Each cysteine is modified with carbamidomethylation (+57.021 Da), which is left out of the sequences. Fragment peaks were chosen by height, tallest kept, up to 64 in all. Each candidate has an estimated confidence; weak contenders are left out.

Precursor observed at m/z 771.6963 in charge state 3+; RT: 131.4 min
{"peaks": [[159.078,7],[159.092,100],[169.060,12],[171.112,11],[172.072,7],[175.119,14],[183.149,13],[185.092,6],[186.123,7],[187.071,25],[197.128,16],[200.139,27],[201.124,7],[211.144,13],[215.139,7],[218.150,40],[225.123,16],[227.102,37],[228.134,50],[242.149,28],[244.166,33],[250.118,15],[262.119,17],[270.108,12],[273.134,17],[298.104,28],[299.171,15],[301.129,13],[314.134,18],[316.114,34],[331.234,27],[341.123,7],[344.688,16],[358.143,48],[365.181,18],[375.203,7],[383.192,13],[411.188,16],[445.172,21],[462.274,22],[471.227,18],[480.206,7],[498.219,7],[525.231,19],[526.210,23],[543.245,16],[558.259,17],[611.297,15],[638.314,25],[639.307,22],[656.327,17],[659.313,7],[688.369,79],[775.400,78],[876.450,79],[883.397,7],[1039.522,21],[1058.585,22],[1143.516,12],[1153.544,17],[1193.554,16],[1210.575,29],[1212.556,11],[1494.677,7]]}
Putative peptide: EGELNIFNWGNYTSPEMIAK
Conf.: 0.99
Modified residues: none
Formula: C104H153N25O33S
Calculated mass: 2312.0783 Da
Precursor mass error: -4.9 ppm
Bond coverage: 13 of 19
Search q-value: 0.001
Species: Ruegeria pomeroyi
Precursor neutral mass: 2312.067 Da
Termini: one end was not made by the enzyme
Order not shown by the fragments: E1-G2, L4-N5, F7-W9, P15-E16, A19-K20
What each peak is: 159.09 -> imm(W) | 876.45 -> y8 | 688.37 -> y6 | 775.40 -> y7 | 228.13 -> LN internal | 358.14 -> PEM internal | 218.15 -> y2 | 227.10 -> PE internal | 316.11 -> b3 | 1210.58 -> y11 | 298.10 -> b3-H2O | 331.23 -> y3 | 200.14 -> y2-H2O | 187.07 -> b2 | 638.31 -> b6-H2O | 526.21 -> b5-NH3 | 462.27 -> y4 | 445.17 -> SPEM internal | 1039.52 -> y9 | 525.23 -> b5-H2O | 471.23 -> PEMI internal | 314.13 -> SPE internal | 1153.54 -> y10 | 656.33 -> b6 | 273.13 -> NW-CO internal | 262.12 -> FN internal | 344.69 -> y6^2+ | 1193.55 -> y11-NH3 | 411.19 -> b4-H2O | 543.25 -> b5 | 301.13 -> NW internal | 169.06 -> b2-H2O | 1143.52 -> b10-NH3 | 201.12 -> y2-NH3 | 375.20 -> NIF internal | 159.08 -> a2 | 172.07 -> GN internal | 185.09 -> SP internal

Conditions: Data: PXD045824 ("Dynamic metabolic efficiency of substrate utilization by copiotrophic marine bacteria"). Species listed for the study: Alteromonas macleodii and Ruegeria pomeroyi DSS-3. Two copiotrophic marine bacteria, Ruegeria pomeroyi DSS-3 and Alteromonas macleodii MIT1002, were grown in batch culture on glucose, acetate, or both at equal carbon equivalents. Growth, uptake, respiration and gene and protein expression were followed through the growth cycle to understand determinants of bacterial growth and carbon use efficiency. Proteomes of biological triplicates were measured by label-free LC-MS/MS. Recorded for this sample: strain: DSS-3; material: cells; medium: acetate. The digest was prepared with trypsin. Mass spectrometer: Orbitrap Fusion.